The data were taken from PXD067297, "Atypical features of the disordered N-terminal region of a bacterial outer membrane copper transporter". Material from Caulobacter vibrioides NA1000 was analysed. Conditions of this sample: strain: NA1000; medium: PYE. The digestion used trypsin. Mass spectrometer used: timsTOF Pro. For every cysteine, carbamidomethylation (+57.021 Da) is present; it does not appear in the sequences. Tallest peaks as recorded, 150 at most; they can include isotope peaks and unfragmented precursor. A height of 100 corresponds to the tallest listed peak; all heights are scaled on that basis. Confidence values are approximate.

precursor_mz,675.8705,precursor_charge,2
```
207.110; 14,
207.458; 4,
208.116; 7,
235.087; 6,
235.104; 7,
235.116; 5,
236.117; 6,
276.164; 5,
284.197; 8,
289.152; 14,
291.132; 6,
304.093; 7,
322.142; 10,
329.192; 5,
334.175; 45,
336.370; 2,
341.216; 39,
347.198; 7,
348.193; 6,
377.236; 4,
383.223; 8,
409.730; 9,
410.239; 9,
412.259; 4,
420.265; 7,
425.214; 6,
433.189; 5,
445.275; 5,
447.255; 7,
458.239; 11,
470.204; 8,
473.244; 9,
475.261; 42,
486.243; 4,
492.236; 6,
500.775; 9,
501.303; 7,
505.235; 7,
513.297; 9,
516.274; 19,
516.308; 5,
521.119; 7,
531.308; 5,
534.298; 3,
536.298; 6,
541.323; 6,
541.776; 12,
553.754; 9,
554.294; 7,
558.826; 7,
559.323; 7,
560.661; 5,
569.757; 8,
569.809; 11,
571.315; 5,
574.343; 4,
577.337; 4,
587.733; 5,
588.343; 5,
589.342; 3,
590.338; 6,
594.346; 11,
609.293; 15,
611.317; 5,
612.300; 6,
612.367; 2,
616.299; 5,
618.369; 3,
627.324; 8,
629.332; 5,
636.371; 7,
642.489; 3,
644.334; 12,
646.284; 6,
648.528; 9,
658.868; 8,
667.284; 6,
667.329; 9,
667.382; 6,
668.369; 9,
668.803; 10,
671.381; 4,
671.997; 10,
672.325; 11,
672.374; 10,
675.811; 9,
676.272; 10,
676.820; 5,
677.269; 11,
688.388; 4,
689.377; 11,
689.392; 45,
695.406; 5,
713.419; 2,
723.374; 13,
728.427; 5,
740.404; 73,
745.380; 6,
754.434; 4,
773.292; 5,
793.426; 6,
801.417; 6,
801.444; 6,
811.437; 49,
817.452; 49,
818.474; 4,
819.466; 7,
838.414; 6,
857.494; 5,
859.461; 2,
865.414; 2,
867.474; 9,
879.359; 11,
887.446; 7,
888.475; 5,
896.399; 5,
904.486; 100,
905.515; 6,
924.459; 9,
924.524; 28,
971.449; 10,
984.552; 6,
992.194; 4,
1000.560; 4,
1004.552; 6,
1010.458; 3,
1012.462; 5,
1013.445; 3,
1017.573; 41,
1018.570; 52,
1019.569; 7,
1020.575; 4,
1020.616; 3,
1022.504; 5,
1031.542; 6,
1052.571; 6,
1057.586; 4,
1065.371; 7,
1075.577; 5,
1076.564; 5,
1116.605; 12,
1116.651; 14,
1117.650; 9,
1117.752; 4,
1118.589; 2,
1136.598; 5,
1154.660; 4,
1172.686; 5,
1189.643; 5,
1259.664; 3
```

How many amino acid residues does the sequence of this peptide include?
Peptide length = 12 residues.

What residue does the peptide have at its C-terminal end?
R = arginine.

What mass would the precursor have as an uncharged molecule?
Computed: 1349.726 Da. Method: (m/z − 1.00728) × 2.

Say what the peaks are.
276.164 is y2 +TR, 347.198 is y3 +A, 475.261 is y4 +Q, 588.343 is y5 +L, 689.392 is y6 +T, 817.452 is y7 +Q, 904.486 is y8 +S, 1017.573 is y9 +L, 1116.651 is y10 +V, 558.826 is y10++, 594.346 is y11++ +A, 235.104 is b2 +YA, 334.175 is b3 +V, 447.255 is b4 +L, 534.298 is b5 +S, 1004.552 is b9, 1075.577 is b10 +A, 329.192 is y3-H2O, 458.239 is y4-NH3, 571.315 is y5-NH3, 671.381 is y6-H2O, 672.374 is y6-NH3, 887.446 is y8-NH3, 1000.560 is y9-NH3, 500.775 is y9-NH3++, 516.274 is b5-H2O, 644.334 is b6-H2O, 745.380 is b7-H2O, 859.461 is b8-NH3, 1057.586 is b10-H2O, 207.110 is a2, 284.197 is internal AVL, 559.323 is y10++ iso1, 589.342 is y5 iso1, 1018.570 is y9 iso1, 1019.569 is y9 iso2, 1020.575 is y9 iso3, 1117.650 is y10 iso1

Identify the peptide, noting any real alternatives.
1) YAVLSQTLQATR: 0.99

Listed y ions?
y2, y3, y4, y5, y6, y7, y8, y9, y10 and y11.

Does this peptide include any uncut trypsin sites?
No missed sites.